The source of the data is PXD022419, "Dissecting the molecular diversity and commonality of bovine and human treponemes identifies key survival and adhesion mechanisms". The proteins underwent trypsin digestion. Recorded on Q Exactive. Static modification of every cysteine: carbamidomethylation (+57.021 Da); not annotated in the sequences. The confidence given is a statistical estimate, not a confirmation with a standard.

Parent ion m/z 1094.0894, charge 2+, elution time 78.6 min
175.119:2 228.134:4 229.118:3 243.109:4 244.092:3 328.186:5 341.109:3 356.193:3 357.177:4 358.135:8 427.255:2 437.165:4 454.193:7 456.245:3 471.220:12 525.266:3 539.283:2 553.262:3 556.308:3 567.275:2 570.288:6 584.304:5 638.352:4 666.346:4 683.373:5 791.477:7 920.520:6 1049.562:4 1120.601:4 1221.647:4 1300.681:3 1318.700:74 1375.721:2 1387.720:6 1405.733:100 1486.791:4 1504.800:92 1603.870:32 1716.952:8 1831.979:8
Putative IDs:
1. LNQDLVVSPTAEEAFTALLR, 99%
Modified residues: none
Precursor mass error: +2.7 ppm
Share of listed intensity explained: 94%
Bonds covered: 13 of 19
Neutral mass: 2186.164 Da
Residues the ladder does not order: L1-N2, A14-L19
Peak identities: 175.119 (y1) | 791.477 (y7) | 920.520 (y8) | 1049.562 (y9) | 1120.601 (y10) | 1221.647 (y11) | 1318.700 (y12) | 1405.733 (y13) | 1504.800 (y14) | 1603.870 (y15) | 1716.952 (y16) | 1831.979 (y17) | 228.134 (b2) | 356.193 (b3) | 471.220 (b4) | 584.304 (b5) | 683.373 (b6) | 1300.681 (y12-H2O) | 1387.720 (y13-H2O) | 1486.791 (y14-H2O) | 454.193 (b4-NH3) | 567.275 (b5-NH3) | 666.346 (b6-NH3) | 556.308 (a5) | 229.118 (int(DL)) | 243.109 (int(NQ)) | 244.092 (int(QD)) | 328.186 (int(DLV)) | 357.177 (int(QDL)) | 358.135 (int(NQD)) | 427.255 (int(DLVV)) | 456.245 (int(QDLV))